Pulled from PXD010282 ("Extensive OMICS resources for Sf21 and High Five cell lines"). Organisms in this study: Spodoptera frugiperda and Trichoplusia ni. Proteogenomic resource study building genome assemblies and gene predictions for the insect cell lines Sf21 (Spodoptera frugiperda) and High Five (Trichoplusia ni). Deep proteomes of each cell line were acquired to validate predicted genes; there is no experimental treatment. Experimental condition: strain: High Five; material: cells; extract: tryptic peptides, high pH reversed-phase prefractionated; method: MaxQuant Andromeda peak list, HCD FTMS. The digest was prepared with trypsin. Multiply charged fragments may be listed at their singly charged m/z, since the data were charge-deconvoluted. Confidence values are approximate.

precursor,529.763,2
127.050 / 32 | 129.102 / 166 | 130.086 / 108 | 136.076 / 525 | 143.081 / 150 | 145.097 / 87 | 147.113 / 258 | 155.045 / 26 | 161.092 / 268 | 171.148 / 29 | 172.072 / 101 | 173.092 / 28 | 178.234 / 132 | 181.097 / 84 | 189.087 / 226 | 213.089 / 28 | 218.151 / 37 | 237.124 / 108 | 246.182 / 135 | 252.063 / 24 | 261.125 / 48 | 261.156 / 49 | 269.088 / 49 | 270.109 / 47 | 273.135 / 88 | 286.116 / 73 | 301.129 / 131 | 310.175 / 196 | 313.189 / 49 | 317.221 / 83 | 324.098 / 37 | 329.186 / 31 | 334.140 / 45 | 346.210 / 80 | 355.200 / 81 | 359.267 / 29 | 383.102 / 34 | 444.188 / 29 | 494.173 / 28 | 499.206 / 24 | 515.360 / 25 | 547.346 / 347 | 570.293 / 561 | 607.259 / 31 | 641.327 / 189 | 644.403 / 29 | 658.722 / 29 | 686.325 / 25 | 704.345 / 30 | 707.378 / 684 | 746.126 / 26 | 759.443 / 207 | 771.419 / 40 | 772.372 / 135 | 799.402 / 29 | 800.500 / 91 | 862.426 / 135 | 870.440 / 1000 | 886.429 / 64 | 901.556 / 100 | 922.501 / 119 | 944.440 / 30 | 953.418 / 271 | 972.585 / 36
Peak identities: 870.440 y7 | 707.378 y6 | 136.076 imm. Y | 547.346 y5 | 161.092 a2 | 147.113 y1 | 189.087 b2 | 129.102 y1-H2O | 246.182 y2 | 130.086 y1-NH3 | 334.140 b3-H2O | 359.267 y3 | 494.173 b4-H2O
Peptide candidates:
  STYC(cam)STIVK (0.99)
PTMs: carbamidomethylation on C4; Molecular formula: C45H75N11O16S; Matched intensity: 48%; Order not shown by the fragments: S1-T2, S5-T6